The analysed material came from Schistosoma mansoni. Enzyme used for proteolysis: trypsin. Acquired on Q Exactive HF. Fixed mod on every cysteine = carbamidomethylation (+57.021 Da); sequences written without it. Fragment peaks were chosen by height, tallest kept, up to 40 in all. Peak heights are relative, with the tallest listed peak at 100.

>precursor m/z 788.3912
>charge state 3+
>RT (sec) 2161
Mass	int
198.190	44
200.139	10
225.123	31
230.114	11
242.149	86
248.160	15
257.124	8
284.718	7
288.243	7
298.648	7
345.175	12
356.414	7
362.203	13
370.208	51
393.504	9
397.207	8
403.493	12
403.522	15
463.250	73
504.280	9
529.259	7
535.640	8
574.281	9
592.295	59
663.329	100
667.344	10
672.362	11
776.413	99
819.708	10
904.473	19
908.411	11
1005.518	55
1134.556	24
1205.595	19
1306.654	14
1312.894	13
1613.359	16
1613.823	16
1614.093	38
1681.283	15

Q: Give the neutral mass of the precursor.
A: Using (m/z − 1.00728) × 3, the mass is 2362.152 Da.

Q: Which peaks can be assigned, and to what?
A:
- y2, 248.160
- y3, 362.203
- y4, 463.250
- y5, 592.295
- y6, 663.329
- y7, 776.413
- y8, 904.473
- y9, 1005.518
- y10, 1134.556
- y11, 1205.595
- y12, 1306.654
- b2, 242.149
- b3, 370.208
- b9 2+, 529.259
- y3-NH3, 345.175
- y5-H2O, 574.281
- b2-NH3, 225.123
- b6-H2O, 667.344
- internal-TQ, 230.114
- internal-QQ, 257.124

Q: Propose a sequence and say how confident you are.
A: IQQVDTDKETAQ[Deamidated]TQLAETNTK, 0.99

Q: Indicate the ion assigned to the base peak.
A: m/z 663.329 is labelled y6, which refers to the last 6 residues (AETNTK), charge 1+.

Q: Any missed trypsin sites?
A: Number missed: 1, directly after K8.

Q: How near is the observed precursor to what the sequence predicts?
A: By calculation the m/z is 788.3906, which means an error of +0.8 ppm.